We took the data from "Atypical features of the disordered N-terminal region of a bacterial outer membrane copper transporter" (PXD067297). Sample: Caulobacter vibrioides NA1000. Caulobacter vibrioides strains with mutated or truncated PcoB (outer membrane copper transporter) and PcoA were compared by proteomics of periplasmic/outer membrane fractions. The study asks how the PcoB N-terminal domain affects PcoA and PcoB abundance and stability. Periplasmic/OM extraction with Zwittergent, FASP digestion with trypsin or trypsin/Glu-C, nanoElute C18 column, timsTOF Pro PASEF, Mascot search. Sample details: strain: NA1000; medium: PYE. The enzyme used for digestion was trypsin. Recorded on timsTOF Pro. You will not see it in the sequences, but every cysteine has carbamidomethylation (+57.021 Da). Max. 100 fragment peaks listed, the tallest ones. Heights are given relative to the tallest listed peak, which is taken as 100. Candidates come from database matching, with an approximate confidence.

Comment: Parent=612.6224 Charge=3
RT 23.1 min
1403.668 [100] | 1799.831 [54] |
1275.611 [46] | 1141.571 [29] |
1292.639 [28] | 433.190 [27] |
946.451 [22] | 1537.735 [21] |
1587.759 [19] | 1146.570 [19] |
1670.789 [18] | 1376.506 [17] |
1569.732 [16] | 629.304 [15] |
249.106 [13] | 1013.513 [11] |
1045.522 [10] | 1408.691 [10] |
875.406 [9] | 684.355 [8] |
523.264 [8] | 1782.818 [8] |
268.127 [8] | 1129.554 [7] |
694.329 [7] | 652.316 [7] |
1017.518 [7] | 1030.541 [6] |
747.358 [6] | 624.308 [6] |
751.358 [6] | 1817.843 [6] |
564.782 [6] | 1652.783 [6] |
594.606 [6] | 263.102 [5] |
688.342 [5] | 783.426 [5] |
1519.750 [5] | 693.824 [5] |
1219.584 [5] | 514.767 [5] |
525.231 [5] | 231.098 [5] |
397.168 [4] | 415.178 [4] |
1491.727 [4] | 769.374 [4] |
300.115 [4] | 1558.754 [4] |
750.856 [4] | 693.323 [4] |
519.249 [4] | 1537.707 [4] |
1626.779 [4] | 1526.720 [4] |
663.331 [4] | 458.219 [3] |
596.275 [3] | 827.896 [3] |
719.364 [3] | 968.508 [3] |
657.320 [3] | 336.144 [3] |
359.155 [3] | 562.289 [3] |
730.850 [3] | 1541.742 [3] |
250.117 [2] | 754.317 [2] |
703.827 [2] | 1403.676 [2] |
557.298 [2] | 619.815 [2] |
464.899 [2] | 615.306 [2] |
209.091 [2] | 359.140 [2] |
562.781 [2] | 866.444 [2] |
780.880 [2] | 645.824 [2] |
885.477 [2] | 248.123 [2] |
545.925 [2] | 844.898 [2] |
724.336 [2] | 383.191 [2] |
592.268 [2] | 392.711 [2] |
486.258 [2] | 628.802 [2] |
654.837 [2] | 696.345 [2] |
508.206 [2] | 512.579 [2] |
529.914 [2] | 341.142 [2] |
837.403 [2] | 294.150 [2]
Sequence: FDPHLHQAVTEQPSTE (99%)
Mods: none
Molecular formula: C80H118N22O28
Theoretical neutral mass: 1834.8486 Da
Matched intensity: 52%
Backbone bonds with an ion: 11 of 15
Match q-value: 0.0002
Protein match: Protein GrpE (grpE, B8GXP4)
Organism: Caulobacter vibrioides
Residues whose order the peaks leave open: F1-D2, P3-H6
Marked peaks: y2-H2O (231.10) | y2 (249.11) | b2 (263.10) | y3 (336.14) | int TEQ (359.16) | y4-H2O (415.18) | y4 (433.19) | b9^2 (523.26) | b10-H2O^2 (564.78) | b11-H2O^2 (629.30) | int PHLHQA (684.36) | b12-H2O^2 (693.32) | b12-NH3^2 (693.82) | b12-NH3^2 M+1 (694.33) | a6 (719.36) | b6 (747.36) | b13^2 (750.86) | b13^2 M+1 (751.36) | b15^2 (844.90) | b7 (875.41) | b8 (946.45) | a9 (1017.52) | b9 (1045.52) | b10-NH3 (1129.55) | b10 (1146.57) | b11 (1275.61) | b12 (1403.67) | b14-H2O (1569.73) | b14 (1587.76) | b15-H2O (1670.79)